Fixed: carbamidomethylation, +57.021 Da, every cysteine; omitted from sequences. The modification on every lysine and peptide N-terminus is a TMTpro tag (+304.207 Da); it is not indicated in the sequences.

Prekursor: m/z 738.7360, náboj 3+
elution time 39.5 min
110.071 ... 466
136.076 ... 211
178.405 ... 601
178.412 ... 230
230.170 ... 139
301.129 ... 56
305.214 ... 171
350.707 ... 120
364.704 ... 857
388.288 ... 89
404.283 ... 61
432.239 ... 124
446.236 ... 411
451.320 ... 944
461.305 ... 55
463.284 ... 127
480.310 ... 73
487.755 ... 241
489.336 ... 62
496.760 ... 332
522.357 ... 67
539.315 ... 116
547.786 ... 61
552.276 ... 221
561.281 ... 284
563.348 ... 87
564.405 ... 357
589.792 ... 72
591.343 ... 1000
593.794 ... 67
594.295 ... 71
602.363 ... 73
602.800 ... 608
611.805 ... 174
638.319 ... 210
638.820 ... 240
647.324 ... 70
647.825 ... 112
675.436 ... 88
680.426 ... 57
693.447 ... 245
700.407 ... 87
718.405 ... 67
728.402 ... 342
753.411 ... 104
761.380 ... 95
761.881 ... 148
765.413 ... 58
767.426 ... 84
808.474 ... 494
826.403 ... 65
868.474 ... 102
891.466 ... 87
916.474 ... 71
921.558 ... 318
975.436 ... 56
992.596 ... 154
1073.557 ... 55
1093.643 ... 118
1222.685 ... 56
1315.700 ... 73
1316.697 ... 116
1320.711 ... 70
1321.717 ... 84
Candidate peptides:
* SAQHYTETALDEIK - confident
Molecular formula: C85[13C]14H158N20[15N]4O32; Theoretical neutral mass: 2213.1825 Da; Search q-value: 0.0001; Measured neutral mass: 2213.186 Da; Order not fixed by the main ion series: S1-A2
Peak labels: 110.071 = imm H, 136.076 = imm Y, 301.129 = int. HY, 305.214 = intact tag, 364.704 = b4^2, 446.236 = b5^2, 451.320 = y1, 463.284 = b2, 487.755 = b6-H2O^2, 496.760 = b6^2, 552.276 = b7-H2O^2, 561.281 = b7^2, 563.348 = a3, 564.405 = y2, 591.343 = b3, 602.800 = b8-H2O^2, 611.805 = b8^2, 638.319 = b9-H2O^2, 638.820 = b9-H2O^2 isotope, 647.324 = b9^2, 675.436 = y3-H2O, 693.447 = y3, 700.407 = a4, 728.402 = b4, 761.380 = b11^2, 761.881 = b11^2 isotope, 808.474 = y4, 891.466 = b5, 921.558 = y5, 992.596 = y6, 1093.643 = y7, 1222.685 = y8

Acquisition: The sample was obtained from Homo sapiens. The digestion used trypsin. The peptide ions were fragmented by HCD; the mass spectrometer was Orbitrap Fusion Lumos.